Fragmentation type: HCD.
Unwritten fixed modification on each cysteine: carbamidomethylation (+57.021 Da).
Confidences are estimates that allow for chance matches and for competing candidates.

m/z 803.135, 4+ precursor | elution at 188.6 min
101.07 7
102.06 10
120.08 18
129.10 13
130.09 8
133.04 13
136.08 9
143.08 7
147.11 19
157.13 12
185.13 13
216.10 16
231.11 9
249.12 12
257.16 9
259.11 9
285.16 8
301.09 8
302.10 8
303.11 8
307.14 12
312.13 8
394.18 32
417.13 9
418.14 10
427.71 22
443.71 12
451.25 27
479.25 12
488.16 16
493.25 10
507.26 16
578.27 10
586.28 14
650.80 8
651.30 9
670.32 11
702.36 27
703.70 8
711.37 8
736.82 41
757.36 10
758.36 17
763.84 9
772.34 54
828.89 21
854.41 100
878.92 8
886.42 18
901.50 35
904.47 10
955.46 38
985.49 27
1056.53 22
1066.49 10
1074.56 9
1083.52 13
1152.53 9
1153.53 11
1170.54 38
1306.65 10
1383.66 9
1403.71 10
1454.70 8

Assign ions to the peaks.
* 854.41 = y7
* 772.34 = b15^2+
* 736.82 = b14^2+
* 1170.54 = y10
* 955.46 = y8
* 394.18 = y3
* 985.49 = b9
* 427.71 = y7^2+
* 1056.53 = b10
* 828.89 = b16^2+
* 147.11 = y1
* 886.42 = b8
* 758.36 = b7
* 216.10 = internal SQ
* 507.26 = y4
* 586.28 = b11^2+
* 133.04 = immonium C(cam)
* 1083.52 = y9
* 185.13 = internal IA
* 129.10 = y1-H2O
* 307.14 = y2
* 443.71 = b8^2+
* 157.13 = internal IA-CO
* 1153.53 = y10-H2O isotope
* 670.32 = y5
* 757.36 = y6
* 493.25 = b9^2+
* 1066.49 = y9-NH3
* 418.14 = b4
* 102.06 = immonium E
* 417.13 = internal DEGD
* 1152.53 = y10-H2O
* 1383.66 = y13
* 136.08 = immonium Y
* 651.30 = b12^2+ isotope
* 763.84 = b15-NH3^2+
* 650.80 = b12^2+
* 285.16 = internal VAGG
* 302.10 = internal DEG
* 303.11 = b3
* 1454.70 = y14
* 130.09 = y1-NH3
* 143.08 = b2
* 101.07 = immonium Q

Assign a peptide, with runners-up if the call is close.
AACDIARQVADEGDALVAGGVSQTPSYLSCK
Probability: 99%

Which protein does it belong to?
Betaine--homocysteine S-methyltransferase 1 (BHMT, Q93088), residues 102 to 132.

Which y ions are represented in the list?
y1, y2, y3, y4, y5, y6, y7, y8, y9, y10, y13 and y14.

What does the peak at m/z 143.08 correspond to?
That's b2 at m/z 143.08, in other words the first 2 residues (AA), charge 1+.

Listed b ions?
b2, b3, b4, b7, b8, b9, b10, b11, b12, b14, b15 and b16.